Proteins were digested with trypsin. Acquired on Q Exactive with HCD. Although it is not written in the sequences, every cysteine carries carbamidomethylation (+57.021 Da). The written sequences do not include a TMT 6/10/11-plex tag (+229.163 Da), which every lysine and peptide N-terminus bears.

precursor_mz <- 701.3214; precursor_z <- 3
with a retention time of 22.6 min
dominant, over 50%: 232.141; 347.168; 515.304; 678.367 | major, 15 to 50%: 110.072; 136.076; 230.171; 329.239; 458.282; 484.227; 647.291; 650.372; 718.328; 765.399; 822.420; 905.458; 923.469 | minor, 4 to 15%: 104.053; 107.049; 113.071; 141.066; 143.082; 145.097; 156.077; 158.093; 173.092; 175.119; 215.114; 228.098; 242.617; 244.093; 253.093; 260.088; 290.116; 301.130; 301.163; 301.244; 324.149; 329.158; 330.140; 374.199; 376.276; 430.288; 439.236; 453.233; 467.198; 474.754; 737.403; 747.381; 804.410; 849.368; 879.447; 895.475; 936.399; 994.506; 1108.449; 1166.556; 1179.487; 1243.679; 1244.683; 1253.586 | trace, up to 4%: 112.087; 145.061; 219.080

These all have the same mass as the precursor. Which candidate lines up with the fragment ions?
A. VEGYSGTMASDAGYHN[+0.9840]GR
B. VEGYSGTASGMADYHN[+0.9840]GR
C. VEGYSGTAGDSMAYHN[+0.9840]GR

Chosen: C (VEGYSGTAGDSMAYHN[+0.9840]GR). Per candidate, the matched b and y ions number 15 for A, 17 for B and 22 for C.

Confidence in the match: firm, 99%
Peak assignments:
104.053 immonium M
110.072 immonium H
112.087 immonium R-NH3
136.076 immonium Y
145.061 internal SG
145.097 internal TA-CO
158.093 y1-NH3
173.092 internal TA
175.119 y1
215.114 y2-NH3
219.080 internal SM
230.171 whole tag
232.141 y2
242.617 y4^2
244.093 internal AGD
253.093 internal HN[+0.9840]
260.088 internal GDS
290.116 internal SMA
301.130 internal YH
301.244 a1
324.149 y5^2
329.158 y3-H2O
329.239 b1
330.140 y3-NH3
347.168 y3
430.288 a2
458.282 b2
467.198 y4-NH3
484.227 y4
515.304 b3
647.291 y5
650.372 a4
678.367 b4
718.328 y6
737.403 a5
765.399 b5
804.410 b6-H2O
822.420 b6
849.368 y7
895.475 a7
905.458 b7-H2O
923.469 b7
936.399 y8
994.506 b8
1108.449 y10
1166.556 b10
1179.487 y11
1253.586 b11